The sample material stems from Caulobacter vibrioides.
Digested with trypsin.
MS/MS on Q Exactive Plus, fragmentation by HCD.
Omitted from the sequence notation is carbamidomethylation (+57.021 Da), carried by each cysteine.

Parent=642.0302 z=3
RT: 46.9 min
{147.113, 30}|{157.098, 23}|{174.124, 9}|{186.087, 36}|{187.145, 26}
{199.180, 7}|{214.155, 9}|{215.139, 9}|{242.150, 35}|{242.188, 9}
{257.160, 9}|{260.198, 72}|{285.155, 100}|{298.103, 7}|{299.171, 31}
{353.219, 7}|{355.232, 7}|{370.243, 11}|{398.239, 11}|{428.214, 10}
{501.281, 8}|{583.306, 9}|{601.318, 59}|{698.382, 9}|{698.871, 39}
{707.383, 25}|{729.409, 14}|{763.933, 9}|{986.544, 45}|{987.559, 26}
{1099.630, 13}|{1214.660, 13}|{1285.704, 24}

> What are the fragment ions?
147.113 (y1); 157.098 (b2); 186.087 (int(GQ)); 214.155 (int(QL-28)); 242.150 (int(QL)); 242.188 (y2-18); 257.160 (a3); 260.198 (y2); 285.155 (b3); 299.171 (int(GQL)); 355.232 (int(QLI)); 370.243 (a4); 398.239 (b4); 428.214 (int(IQAD)); 583.306 (y5-18); 601.318 (y5); 698.382 (y13-18^2); 698.871 (y13-17^2); 707.383 (y13^2); 729.409 (y6); 763.933 (y14^2); 986.544 (y9); 1099.630 (y10); 1214.660 (y11); 1285.704 (y12)

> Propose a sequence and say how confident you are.
VGQLIQADIGSIKPEDLK
Est. probability: 99%

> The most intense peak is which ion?
The m/z 285.155 peak is b3, meaning the first 3 residues (VGQ), charge 1+.

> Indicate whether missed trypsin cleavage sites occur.
None present.

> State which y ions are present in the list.
y1, y2, y5, y6, y9, y10, y11, y12, y13 and y14.